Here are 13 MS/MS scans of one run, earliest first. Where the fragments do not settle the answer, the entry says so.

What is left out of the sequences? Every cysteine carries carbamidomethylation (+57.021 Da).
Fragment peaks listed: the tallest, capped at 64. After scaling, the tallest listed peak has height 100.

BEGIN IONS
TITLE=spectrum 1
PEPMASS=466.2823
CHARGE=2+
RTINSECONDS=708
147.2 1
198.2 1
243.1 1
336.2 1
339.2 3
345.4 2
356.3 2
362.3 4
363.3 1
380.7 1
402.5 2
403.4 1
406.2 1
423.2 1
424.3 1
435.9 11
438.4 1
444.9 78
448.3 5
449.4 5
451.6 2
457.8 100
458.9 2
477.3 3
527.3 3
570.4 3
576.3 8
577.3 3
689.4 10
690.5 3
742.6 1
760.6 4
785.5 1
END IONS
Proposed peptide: (carb)-KAIVDSKK - 75%; K(carb)AIVDSKK - 15%
From protein: Pyruvate dehydrogenase E1 component subunit alpha (pdhA, P21881)
Residues: 7-14
Peak identities (top candidate): 339.2 [b3-NH3], 356.3 [b3], 362.3 [y3], 363.3 [y3 iso1], 477.3 [y4], 570.4 [b5], 576.3 [y5], 577.3 [y5 iso1], 689.4 [y6], 690.5 [y6 iso1], 760.6 [y7], 785.5 [b7]

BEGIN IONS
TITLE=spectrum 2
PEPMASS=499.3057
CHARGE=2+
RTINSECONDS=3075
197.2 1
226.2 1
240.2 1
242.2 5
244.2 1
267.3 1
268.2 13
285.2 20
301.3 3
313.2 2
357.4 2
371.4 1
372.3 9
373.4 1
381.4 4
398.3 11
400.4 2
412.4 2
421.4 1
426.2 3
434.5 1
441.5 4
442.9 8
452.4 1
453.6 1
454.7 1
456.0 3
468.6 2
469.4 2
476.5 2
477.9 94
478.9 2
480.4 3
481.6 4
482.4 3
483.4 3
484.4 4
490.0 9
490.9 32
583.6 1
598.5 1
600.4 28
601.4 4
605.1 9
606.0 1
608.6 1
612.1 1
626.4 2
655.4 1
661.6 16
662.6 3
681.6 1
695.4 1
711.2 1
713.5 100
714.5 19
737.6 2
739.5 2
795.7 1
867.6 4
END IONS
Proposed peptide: LK(carb)LVEAGPK - 80%; (carb)-LKLVEAGPK - 10%
From protein: NADH dehydrogenase-like protein YjlD (yjlD, P80861)
Residues: 193-201
Peak identities (top candidate): 242.2 [y5-H2O++], 268.2 [b2-NH3], 285.2 [b2], 301.3 [y3], 357.4 [y7++], 372.3 [y4], 373.4 [y4 iso1], 381.4 [b3-NH3], 398.3 [b3], 442.9 [y8++], 480.4 [b4-NH3], 600.4 [y6], 601.4 [y6 iso1], 713.5 [y7], 714.5 [y7 iso1], 867.6 [y8-NH3]

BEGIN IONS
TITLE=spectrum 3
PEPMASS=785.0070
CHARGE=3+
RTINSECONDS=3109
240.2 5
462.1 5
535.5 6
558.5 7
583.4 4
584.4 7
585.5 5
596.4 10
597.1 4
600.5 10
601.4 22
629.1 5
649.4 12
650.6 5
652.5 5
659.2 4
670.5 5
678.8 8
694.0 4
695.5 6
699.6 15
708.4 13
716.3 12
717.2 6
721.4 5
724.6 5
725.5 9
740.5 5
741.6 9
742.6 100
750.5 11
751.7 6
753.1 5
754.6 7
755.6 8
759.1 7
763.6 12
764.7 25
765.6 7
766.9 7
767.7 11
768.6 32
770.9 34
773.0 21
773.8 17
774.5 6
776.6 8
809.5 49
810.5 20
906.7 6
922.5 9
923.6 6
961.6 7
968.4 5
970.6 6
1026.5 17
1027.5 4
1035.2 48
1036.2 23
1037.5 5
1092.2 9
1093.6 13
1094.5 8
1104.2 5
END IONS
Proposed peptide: K(carb)IEEQHECYGNICNDCIK - 45%; (carb)-KIEEQHECYGNICNDCIK - 40%; none of these - 15%
From protein: Uncharacterized protein YhfH (yhfH, O07606)
Residues: 25-42
Peak identities (top candidate): 629.1 [y10++], 649.4 [y5], 650.6 [y5 iso1], 716.3 [b11++], 773.0 [b12++], 809.5 [y6], 810.5 [y6 iso1], 922.5 [y7], 923.6 [y7 iso1], 970.6 [y15++], 1035.2 [y16++], 1093.6 [y9], 1094.5 [y9 iso1], 1104.2 [b17++]

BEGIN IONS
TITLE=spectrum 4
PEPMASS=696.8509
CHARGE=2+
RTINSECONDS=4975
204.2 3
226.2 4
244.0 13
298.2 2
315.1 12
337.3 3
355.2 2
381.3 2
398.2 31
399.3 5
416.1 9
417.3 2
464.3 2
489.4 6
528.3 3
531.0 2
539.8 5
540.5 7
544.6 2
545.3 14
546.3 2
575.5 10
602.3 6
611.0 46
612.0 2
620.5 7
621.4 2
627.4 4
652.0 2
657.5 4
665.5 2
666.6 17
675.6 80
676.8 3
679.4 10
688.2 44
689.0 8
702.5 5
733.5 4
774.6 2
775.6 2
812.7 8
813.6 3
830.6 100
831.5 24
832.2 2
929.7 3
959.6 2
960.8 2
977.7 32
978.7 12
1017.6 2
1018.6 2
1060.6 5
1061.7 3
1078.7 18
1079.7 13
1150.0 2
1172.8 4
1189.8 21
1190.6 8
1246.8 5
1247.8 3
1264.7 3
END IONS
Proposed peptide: (carb)-EAATFPIRMEGK - 90%
Mass error: +0.4 ppm
Intensity explained: 71%
From protein: Benzaldehyde dehydrogenase YfmT (yfmT, O06478)
Residues: 115-126
Peak identities: 204.2 [y2], 226.2 [b2-H2O], 244.0 [b2], 315.1 [b3], 398.2 [b4-H2O], 399.3 [b4-H2O iso1], 416.1 [b4 or y7++], 464.3 [y4], 489.4 [y8++], 539.8 [y9++], 545.3 [b5-H2O], 546.3 [b5-H2O iso1], 575.5 [y10++], 611.0 [y11++], 620.5 [y5], 621.4 [y5 iso1], 688.2 [p-H2O++], 733.5 [y6], 812.7 [y7-H2O], 830.6 [y7], 831.5 [y7 iso1], 929.7 [b8], 959.6 [y8-H2O], 977.7 [y8], 978.7 [y8 iso1], 1078.7 [y9], 1079.7 [y9 iso1], 1172.8 [b10-NH3], 1189.8 [b10], 1190.6 [b10 iso1], 1246.8 [b11], 1247.8 [b11 iso1]

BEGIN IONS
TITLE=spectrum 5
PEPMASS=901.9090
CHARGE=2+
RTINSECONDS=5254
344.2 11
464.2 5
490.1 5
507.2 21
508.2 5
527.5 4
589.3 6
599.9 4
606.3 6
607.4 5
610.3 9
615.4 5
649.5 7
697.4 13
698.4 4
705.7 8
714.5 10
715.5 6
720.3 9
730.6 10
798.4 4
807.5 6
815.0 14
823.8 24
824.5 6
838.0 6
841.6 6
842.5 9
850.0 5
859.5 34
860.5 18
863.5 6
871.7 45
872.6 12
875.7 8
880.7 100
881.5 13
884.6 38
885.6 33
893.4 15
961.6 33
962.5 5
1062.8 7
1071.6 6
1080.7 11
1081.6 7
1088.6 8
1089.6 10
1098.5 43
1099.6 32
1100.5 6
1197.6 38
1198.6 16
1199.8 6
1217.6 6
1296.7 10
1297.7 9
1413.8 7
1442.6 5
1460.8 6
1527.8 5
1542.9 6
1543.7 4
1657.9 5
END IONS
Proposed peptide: (carb)-NWYVVHTYSGYENK - 65%; none of these - 35%
Peak identities: 344.2 [b2], 490.1 [b3-NH3], 507.2 [b3], 508.2 [b3 iso1], 589.3 [b4-NH3], 606.3 [b4], 610.3 [y5], 697.4 [y6], 698.4 [y6 iso1], 730.6 [y12++], 823.8 [y13++], 824.5 [b6-H2O], 842.5 [b6], 860.5 [y7], 961.6 [y8], 962.5 [y8 iso1], 1088.6 [b8-H2O], 1089.6 [b8-NH3], 1098.5 [y9], 1099.6 [y9 iso1], 1197.6 [y10], 1198.6 [y10 iso1], 1296.7 [y11], 1297.7 [y11 iso1], 1413.8 [b11], 1442.6 [y12-NH3]

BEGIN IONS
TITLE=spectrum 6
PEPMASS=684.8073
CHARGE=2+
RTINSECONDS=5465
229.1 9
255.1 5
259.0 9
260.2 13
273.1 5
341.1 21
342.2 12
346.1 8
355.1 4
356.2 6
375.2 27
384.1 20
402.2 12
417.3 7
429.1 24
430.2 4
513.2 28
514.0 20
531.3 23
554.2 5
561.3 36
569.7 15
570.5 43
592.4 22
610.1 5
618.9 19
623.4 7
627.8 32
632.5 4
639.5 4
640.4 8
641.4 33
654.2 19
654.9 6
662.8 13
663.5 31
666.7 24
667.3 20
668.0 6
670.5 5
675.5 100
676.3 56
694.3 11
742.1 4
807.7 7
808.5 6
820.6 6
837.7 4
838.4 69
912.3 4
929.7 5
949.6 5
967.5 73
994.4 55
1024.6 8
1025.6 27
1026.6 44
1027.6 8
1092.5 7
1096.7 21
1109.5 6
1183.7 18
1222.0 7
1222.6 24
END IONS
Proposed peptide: (carb)-AASEEYNWDLK - 90%
Mass error: +0.5 ppm
Intensity explained: 54%
From protein: 6-phosphogluconate dehydrogenase, NADP(+)-dependent, decarboxylating (gndA, P80859)
Residues: 343-353
Peak identities: 255.1 [b3-H2O], 260.2 [y2], 273.1 [b3], 375.2 [y3], 384.1 [b4-H2O], 402.2 [b4], 513.2 [b5-H2O], 531.3 [b5], 561.3 [y4], 592.4 [y9++], 618.9 [y10-H2O++], 627.8 [y10++], 675.5 [y5], 694.3 [b6], 820.6 [y6-H2O], 838.4 [y6], 949.6 [y7-H2O], 967.5 [y7], 994.4 [b8], 1092.5 [b9-NH3], 1096.7 [y8], 1109.5 [b9], 1183.7 [y9], 1222.6 [b10]

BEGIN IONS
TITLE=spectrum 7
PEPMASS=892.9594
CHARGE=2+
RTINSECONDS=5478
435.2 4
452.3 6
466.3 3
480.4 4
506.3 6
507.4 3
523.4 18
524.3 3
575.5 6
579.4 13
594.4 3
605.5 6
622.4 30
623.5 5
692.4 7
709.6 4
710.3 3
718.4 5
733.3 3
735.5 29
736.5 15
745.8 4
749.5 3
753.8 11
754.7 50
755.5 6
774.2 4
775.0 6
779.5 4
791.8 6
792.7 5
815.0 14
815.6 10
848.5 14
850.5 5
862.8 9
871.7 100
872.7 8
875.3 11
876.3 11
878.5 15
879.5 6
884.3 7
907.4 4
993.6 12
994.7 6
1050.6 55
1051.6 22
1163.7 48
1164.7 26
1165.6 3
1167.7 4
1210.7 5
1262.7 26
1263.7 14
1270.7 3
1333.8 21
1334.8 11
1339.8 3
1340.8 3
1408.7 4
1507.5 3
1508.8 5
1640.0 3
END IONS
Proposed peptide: (carb)-IASHAVIGDSTDESVLK - 85%; none of these - 15%
Mass error: +5.1 ppm
Intensity explained: 60%
From protein: Ktr system potassium uptake protein C (ktrC, P39760)
Residues: 44-60
Peak identities: 452.3 [b4], 506.3 [b5-NH3], 523.4 [b5], 524.3 [b5 iso1], 575.5 [y5], 594.4 [a6], 622.4 [b6], 623.5 [b6 iso1], 735.5 [b7], 736.5 [b7 iso1], 754.7 [b15-H2O++], 779.5 [y15++], 815.0 [y16++], 878.5 [y8], 907.4 [b9], 993.6 [y9], 1050.6 [y10], 1051.6 [y10 iso1], 1163.7 [y11], 1164.7 [y11 iso1], 1210.7 [b12], 1262.7 [y12], 1263.7 [y12 iso1], 1333.8 [y13], 1334.8 [y13 iso1], 1339.8 [b13], 1340.8 [b13 iso1], 1408.7 [b14-H2O]

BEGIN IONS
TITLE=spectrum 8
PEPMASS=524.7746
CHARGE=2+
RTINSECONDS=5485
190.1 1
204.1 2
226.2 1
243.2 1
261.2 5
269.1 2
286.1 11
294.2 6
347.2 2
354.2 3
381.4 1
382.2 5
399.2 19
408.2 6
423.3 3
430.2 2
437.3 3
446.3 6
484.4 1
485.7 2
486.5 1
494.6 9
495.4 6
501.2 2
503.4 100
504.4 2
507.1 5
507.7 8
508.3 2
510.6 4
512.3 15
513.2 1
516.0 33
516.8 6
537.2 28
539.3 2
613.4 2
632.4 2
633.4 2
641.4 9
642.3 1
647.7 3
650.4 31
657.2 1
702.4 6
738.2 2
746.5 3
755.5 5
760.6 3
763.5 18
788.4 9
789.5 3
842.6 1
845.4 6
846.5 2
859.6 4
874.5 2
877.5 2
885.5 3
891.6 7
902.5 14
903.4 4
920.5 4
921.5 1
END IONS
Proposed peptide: (carb)-NQLINEFK - 90%
Mass error: -0.2 ppm
Intensity explained: 47%
From protein: Small ribosomal subunit protein uS15 (rpsO, P21473)
Residues: 9-16
Peak identities: 269.1 [b2-NH3], 286.1 [b2], 294.2 [y2], 382.2 [b3-NH3], 399.2 [b3], 423.3 [y3], 446.3 [y7++], 512.3 [b4], 513.2 [b4 iso1], 516.0 [p-H2O++], 537.2 [y4], 632.4 [y5-H2O], 650.4 [y5], 746.5 [y6-NH3], 755.5 [b6], 763.5 [y6], 885.5 [b7-NH3], 891.6 [y7], 902.5 [b7], 903.4 [b7 iso1]

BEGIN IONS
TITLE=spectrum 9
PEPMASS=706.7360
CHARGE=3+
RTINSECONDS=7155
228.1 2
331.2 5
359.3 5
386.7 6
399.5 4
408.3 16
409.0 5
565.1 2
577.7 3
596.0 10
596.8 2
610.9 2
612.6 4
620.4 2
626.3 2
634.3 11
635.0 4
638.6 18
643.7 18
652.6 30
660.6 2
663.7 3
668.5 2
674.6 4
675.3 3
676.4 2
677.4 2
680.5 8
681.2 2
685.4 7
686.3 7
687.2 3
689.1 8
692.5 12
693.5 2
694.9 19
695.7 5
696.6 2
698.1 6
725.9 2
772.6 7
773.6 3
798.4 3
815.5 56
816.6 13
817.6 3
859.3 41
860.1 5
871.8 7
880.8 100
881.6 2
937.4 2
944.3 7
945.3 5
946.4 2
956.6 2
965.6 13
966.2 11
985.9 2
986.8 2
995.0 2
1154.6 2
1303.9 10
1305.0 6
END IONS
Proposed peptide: no peptide assigned

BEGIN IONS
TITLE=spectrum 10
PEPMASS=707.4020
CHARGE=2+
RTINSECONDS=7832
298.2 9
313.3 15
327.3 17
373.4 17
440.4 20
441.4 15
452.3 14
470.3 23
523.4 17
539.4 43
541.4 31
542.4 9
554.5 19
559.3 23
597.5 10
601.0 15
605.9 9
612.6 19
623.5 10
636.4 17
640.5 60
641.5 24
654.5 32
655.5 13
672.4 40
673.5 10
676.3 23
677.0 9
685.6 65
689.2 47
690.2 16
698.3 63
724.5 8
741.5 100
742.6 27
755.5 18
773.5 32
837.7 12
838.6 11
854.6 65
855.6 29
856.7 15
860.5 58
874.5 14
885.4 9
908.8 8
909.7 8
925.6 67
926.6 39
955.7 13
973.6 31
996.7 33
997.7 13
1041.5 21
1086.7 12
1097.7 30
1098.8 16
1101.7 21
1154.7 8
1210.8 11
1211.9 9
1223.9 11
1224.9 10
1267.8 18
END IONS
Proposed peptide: (carb)-GLVQISDEGVLLK - 85%; none of these - 15%
Mass error: +1.4 ppm
Intensity explained: 23%
From protein: Aspartyl/glutamyl-tRNA(Asn/Gln) amidotransferase subunit B (gatB, O30509)
Residues: 409-421
Peak identities: 313.3 [b3], 373.4 [y3], 554.5 [b5], 601.0 [y11++], 698.3 [p-H2O++], 755.5 [y7-H2O], 773.5 [y7], 860.5 [y8], 885.4 [b8], 973.6 [y9], 1041.5 [b10], 1101.7 [y10], 1154.7 [b11], 1267.8 [b12]

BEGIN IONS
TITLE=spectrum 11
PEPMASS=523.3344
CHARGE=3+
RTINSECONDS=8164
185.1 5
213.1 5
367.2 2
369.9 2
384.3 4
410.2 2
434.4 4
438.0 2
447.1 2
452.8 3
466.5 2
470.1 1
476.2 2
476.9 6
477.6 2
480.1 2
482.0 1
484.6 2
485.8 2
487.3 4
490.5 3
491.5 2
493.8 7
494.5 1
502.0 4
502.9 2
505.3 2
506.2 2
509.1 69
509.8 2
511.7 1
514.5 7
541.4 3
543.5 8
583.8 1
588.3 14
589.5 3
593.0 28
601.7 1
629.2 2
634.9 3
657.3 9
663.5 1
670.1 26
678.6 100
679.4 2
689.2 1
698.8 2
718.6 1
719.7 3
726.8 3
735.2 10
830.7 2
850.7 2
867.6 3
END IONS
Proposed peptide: VIK(carb)VVREITGLGLK - 85%; (carb)-VIKVVREITGLGLK - 5%
Mass error: -0.5 ppm
Intensity explained: 59%
From protein: Large ribosomal subunit protein bL12 (rplL, P02394)
Residues: 71-84
Peak identities (top candidate): 185.1 [a2], 213.1 [b2], 369.9 [b6++], 384.3 [b3], 434.4 [b7++], 487.3 [y5], 493.8 [y9++], 541.4 [b9++], 543.5 [y10++], 588.3 [y6], 589.5 [y6 iso1], 593.0 [y11++], 670.1 [y12-NH3++], 678.6 [y12++], 735.2 [y13++], 830.7 [y8], 867.6 [b7]

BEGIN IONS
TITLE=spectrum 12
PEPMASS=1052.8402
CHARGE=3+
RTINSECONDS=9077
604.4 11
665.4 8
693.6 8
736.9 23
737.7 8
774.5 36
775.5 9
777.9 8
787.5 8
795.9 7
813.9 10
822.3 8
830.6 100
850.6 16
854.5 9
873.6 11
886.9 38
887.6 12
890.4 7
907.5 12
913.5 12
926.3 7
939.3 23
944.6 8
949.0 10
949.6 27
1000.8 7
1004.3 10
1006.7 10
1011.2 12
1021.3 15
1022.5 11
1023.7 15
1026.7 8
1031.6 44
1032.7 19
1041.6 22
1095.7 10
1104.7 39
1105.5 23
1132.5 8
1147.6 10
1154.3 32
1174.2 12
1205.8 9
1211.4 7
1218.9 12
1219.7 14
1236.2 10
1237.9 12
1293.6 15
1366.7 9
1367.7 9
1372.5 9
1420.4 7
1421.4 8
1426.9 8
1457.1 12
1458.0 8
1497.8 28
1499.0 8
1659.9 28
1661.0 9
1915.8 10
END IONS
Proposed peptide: (carb)-AENYSLEVGSGSFIPGFEDQLVGLEAGAEK - 35%; none of these - 65%
Peak identities: 604.4 [y6], 774.5 [y8], 775.5 [y8 iso1], 830.6 [y16++], 850.6 [b7], 873.6 [y9], 886.9 [y17++], 949.6 [b8], 1004.3 [y19++], 1006.7 [b9], 1023.7 [y20-H2O++], 1095.7 [y22-H2O++], 1104.7 [y22++], 1154.3 [y23++], 1218.9 [y24++], 1219.7 [b12-H2O], 1366.7 [b13-H2O], 1367.7 [b13-H2O iso1], 1497.8 [b14], 1659.9 [y16], 1661.0 [y16 iso1]

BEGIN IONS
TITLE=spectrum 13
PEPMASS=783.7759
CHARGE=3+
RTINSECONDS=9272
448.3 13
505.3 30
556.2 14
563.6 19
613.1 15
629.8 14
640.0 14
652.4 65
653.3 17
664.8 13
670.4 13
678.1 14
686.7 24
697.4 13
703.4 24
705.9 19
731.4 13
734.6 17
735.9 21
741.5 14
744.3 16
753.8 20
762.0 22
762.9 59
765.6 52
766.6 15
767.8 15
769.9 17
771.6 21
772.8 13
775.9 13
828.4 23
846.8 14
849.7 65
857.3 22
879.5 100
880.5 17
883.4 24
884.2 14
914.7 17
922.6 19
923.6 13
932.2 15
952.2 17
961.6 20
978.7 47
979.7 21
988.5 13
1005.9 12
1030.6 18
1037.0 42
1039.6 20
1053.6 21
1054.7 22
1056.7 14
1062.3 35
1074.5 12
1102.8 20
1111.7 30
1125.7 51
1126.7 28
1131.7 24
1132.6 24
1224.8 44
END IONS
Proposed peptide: IILSDQNVK(carb)GIFVNIFGGIMK - 85%; none of these - 15%
Mass error: +5.6 ppm
Intensity explained: 55%
From protein: Succinate--CoA ligase [ADP-forming] subunit beta (sucC, P80886)
Residues: 304-324
Peak identities: 448.3 [y4], 505.3 [y5], 563.6 [y10++], 613.1 [b11++], 652.4 [y6], 653.3 [y6 iso1], 670.4 [b6], 686.7 [b12++], 735.9 [b13++], 765.6 [y7], 766.6 [y7 iso1], 849.7 [b15++], 879.5 [y8], 880.5 [y8 iso1], 883.4 [b8], 884.2 [b8 iso1], 978.7 [y9], 979.7 [y9 iso1], 1005.9 [y18++], 1037.0 [b19++], 1054.7 [b9], 1062.3 [y19++], 1111.7 [b10], 1125.7 [y10], 1126.7 [y10 iso1], 1224.8 [b11]

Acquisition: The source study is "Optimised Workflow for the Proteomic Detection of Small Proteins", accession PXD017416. Sample origin: Bacillus subtilis subsp. subtilis str. 168. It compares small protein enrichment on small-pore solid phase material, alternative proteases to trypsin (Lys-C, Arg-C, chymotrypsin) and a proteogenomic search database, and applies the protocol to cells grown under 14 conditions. Cells sonicated; optional small-protein enrichment on 8.5 nm pore styrene-divinylbenzene resin; TCEP/iodoacetamide; digestion with trypsin, Lys-C or Arg-C (RapiGest in main experiment); C18 tips; nanoLC C18 20 cm; top20 CID on Orbitrap Elite or top10 HCD on Q Exactive. Sample conditions: strain: 168 trp+; material: cells; extract: Lys-C digest; method: LTQ Orbitrap Elite, CID. Protein cleavage by trypsin. MS2 fragmentation method: CID. MS2 resolution: low (0.5 m/z tolerance).